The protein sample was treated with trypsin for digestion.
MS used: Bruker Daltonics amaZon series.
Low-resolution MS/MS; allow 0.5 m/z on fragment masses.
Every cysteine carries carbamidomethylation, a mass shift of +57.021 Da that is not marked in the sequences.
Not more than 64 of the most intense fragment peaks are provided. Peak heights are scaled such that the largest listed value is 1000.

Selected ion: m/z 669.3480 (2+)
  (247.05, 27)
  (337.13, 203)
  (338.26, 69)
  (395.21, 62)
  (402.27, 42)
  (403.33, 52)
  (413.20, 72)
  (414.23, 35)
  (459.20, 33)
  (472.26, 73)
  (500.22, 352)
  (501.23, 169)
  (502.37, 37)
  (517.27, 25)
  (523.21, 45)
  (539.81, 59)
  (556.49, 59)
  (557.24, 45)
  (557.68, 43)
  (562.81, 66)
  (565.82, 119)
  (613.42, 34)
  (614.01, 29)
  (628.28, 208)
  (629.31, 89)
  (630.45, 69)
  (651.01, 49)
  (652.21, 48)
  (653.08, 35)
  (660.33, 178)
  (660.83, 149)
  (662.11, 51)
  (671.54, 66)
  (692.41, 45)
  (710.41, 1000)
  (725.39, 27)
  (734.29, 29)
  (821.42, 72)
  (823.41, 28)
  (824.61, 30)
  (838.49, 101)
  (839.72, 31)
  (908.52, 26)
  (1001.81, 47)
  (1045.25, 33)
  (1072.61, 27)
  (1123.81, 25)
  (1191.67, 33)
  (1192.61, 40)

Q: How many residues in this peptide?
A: A total of 11 residues.

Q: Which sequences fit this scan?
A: [-17.0265]-QPQYKPLSHEK
Confidence: secure
Not ruled out: none found

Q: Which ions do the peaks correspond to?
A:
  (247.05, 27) [?]
  (337.13, 203) [b3]
  (338.26, 69) [?]
  (395.21, 62) [y3-18]
  (402.27, 42) [?]
  (403.33, 52) [?]
  (413.20, 72) [y3]
  (414.23, 35) [?]
  (459.20, 33) [?]
  (472.26, 73) [a4]
  (500.22, 352) [y4 or b4]
  (501.23, 169) [?]
  (502.37, 37) [?]
  (517.27, 25) [?]
  (523.21, 45) [?]
  (539.81, 59) [?]
  (556.49, 59) [?]
  (557.24, 45) [?]
  (557.68, 43) [?]
  (562.81, 66) [?]
  (565.82, 119) [?]
  (613.42, 34) [y5]
  (614.01, 29) [y10(2+)]
  (628.28, 208) [b5]
  (629.31, 89) [b5 13C]
  (630.45, 69) [?]
  (651.01, 49) [?]
  (652.21, 48) [?]
  (653.08, 35) [?]
  (660.33, 178) [p-18(2+)]
  (660.83, 149) [?]
  (662.11, 51) [?]
  (671.54, 66) [?]
  (692.41, 45) [y6-18]
  (710.41, 1000) [y6]
  (725.39, 27) [b6]
  (734.29, 29) [?]
  (821.42, 72) [?]
  (823.41, 28) [?]
  (824.61, 30) [?]
  (838.49, 101) [y7 or b7]
  (839.72, 31) [?]
  (908.52, 26) [b8-17]
  (1001.81, 47) [?]
  (1045.25, 33) [?]
  (1072.61, 27) [?]
  (1123.81, 25) [?]
  (1191.67, 33) [b10]
  (1192.61, 40) [?]

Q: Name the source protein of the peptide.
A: ATP synthase subunit alpha (atpA, A0A5K7ZZS8, Desulfosarcina ovata), residues 422 to 432.